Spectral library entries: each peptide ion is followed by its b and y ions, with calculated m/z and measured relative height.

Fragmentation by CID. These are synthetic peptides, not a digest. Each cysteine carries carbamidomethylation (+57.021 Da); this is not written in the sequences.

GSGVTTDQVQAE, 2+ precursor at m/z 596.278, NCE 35
219.098 400 y2+
301.151 154 b4+
347.156 323 y3+
402.198 400 b5+
446.225 353 y4+
503.246 292 b6+
574.283 430 y5+
618.273 123 b7+
689.310 369 y6+
746.332 430 b8+
790.358 261 y7+
845.400 615 b9+
891.405 538 y8+
973.458 999 b10+
1044.496 553 b11+

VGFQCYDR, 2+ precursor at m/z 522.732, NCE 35
157.097 10 b2+
175.119 70 y1+
290.146 80 y2+
304.166 90 b3+
371.153 110 y5++
432.224 130 b4+
444.687 999 y6++
453.209 230 y3+
473.198 170 y7++
592.255 80 b5+
613.240 829 y4+
741.298 569 y5+
755.318 30 b6+
870.345 90 b7+
888.367 170 y6+
945.388 380 y7+

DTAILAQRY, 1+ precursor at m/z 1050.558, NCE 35
401.203 30 b4+
514.287 20 b5+
537.278 20 y4+
585.324 30 b6+
650.362 20 y5+
763.446 10 y6+
834.483 30 y7+
869.484 110 b8+
935.531 999 y8+

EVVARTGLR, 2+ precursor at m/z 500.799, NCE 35
175.119 280 y1+
229.118 146 b2+
288.203 40 y2+
301.690 40 y5++
328.187 80 b3+
337.209 67 y6++
345.224 133 y3+
357.201 27 b7++
386.743 160 y7++
399.224 27 b4+
413.743 40 b8++
436.277 999 y8++
446.272 413 y4+
555.325 160 b5+
602.373 40 y5+
656.373 746 b6+
673.410 93 y6+
713.394 120 b7+
772.479 67 y7+
826.478 559 b8+

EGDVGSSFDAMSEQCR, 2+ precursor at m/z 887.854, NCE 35
302.098 30 b3+
335.150 80 y2+
401.167 80 b4+
458.188 40 b5+
463.208 210 y3+
498.697 20 y8++
545.220 80 b6+
572.232 20 y9++
592.251 210 y4+
615.748 40 y10++
632.252 60 b7+
659.264 50 y11++
679.283 999 y5+
687.774 90 y12++
737.308 190 y13++
779.321 100 b8+
794.822 30 y14++
810.323 360 y6+
823.333 70 y15++
881.360 220 y7+
965.385 90 b10+
996.387 410 y8+
1096.425 190 b11+
1143.456 350 y9+
1183.457 60 b12+
1230.488 320 y10+
1312.500 50 b13+
1317.520 130 y11+
1374.541 400 y12+
1440.558 30 b14+
1600.589 30 b15+

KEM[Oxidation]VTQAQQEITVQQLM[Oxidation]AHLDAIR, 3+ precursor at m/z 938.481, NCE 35
359.240 375 y3+
474.267 375 y4+
504.249 250 b4+
528.287 125 y9++
587.351 625 y5+
595.280 250 b10++
605.296 250 b5+
651.822 125 b11++
656.346 125 y11++
702.345 250 b12++
705.880 250 y12++
724.410 874 y6+
733.355 250 b6+
751.880 125 b13++
756.404 375 y13++
795.447 999 y7+
804.392 375 b7+
812.946 250 y14++
815.909 125 b14++
877.467 250 y15++
879.938 500 b15++
942.483 125 y8+
1005.525 250 y17++
1009.998 250 b17++
1041.044 375 y18++
1045.516 125 b18++
1055.567 625 y9+
1060.509 250 b9+
1105.073 500 y19++
1114.046 250 b19++
1155.597 749 y20++
1170.588 500 b20++
1183.625 500 y10+
1189.552 250 b10+
1205.131 375 y21++
1228.101 749 b21++
1263.620 250 b22++
1278.649 250 y22++
1302.636 375 b11+
1311.684 749 y11+
1320.162 749 b23++
1343.170 375 y23++
1403.683 125 b12+
1410.752 125 y12+
1502.752 250 b13+
1511.800 250 y13+

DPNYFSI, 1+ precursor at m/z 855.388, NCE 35
327.130 60 b3+
490.193 370 b4+
529.266 20 y4+
637.262 999 b5+
643.309 30 y5+
724.294 490 b6+
740.361 30 y6+

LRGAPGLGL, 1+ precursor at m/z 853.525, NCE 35
270.192 60 b2+
302.207 20 y3+
327.214 30 b3+
398.251 130 b4+
456.282 649 y5+
495.304 30 b5+
527.319 40 y6+
552.325 50 b6+
584.340 10 y7+
665.409 100 b7+
722.431 400 b8+
740.441 999 y8+

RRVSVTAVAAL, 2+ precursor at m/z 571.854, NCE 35
203.139 30 y2+
313.210 40 b2+
350.217 60 b6++
385.735 250 b7++
412.278 50 b3+
435.269 599 b8++
444.282 10 y5+
470.788 999 b9++
493.803 10 y10++
506.307 959 b10++
598.378 20 b5+
770.463 60 b7+
869.532 50 b8+
940.569 30 b9+
986.599 10 y10+
1011.606 40 b10+

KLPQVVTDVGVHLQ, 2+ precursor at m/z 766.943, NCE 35
242.186 20 b2+
260.160 60 y2+
339.239 30 b3+
384.206 20 y7++
397.219 100 y3+
441.258 40 b8++
467.298 20 b4+
484.264 40 y9++
490.792 40 b9++
496.288 50 y4+
519.303 40 b10++
533.798 30 y10++
553.309 130 y5+
566.366 20 b5+
597.828 80 y11++
637.367 589 b12++
646.354 999 y12++
652.378 280 y6+
665.434 170 b6+
693.909 829 b13++
702.896 440 y13++
868.452 240 y8+
881.509 300 b8+
967.521 360 y9+
980.578 130 b9+
1037.599 30 b10+
1066.589 210 y10+
1136.667 160 b11+
1273.726 80 b12+
1291.700 170 y12+
1386.810 200 b13+
1404.785 30 y13+

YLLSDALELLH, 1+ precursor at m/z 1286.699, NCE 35
382.245 20 y3+
390.239 10 b3+
511.287 80 y4+
624.372 30 y5+
663.335 80 b6+
695.409 120 y6+
776.419 100 b7+
810.436 100 y7+
897.468 90 y8+
905.461 759 b8+
1010.552 80 y9+
1018.546 999 b9+
1131.630 450 b10+

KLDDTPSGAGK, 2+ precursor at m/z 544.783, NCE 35
204.134 90 y2+
242.186 80 b2+
275.171 40 y3+
309.166 30 y7++
332.193 60 y4+
335.674 10 b6++
357.213 190 b3+
366.680 20 y8++
379.190 30 b7++
407.701 20 b8++
419.225 40 y5+
424.193 40 y9++
443.219 100 b9++
471.730 80 b10++
472.240 579 b4+
480.735 70 y10++
516.278 390 y6+
573.288 110 b5+
617.325 869 y7+
670.341 40 b6+
732.352 500 y8+
757.373 60 b7+
814.394 40 b8+
847.379 999 y9+
885.431 150 b9+
942.453 140 b10+
960.463 959 y10+

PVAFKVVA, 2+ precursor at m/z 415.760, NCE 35
189.123 50 y2+
197.128 330 b2+
268.166 80 b3+
321.702 20 b6++
367.234 10 y7++
371.237 500 b7++
543.329 60 b5+
563.355 110 y5+
634.392 999 y6+
642.397 100 b6+
733.461 90 y7+
741.466 60 b7+

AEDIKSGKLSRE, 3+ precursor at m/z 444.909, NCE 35
201.087 110 b2+
252.642 20 y4++
316.114 50 b3+
388.717 40 y7++
391.194 60 y3+
415.224 160 b8++
429.198 50 b4+
452.764 70 y8++
471.766 20 b9++
504.278 110 y4+
509.306 170 y9++
566.820 999 y10++
631.341 120 y11++
632.373 130 y5+
689.394 20 y6+
776.426 50 y7+
829.441 10 b8+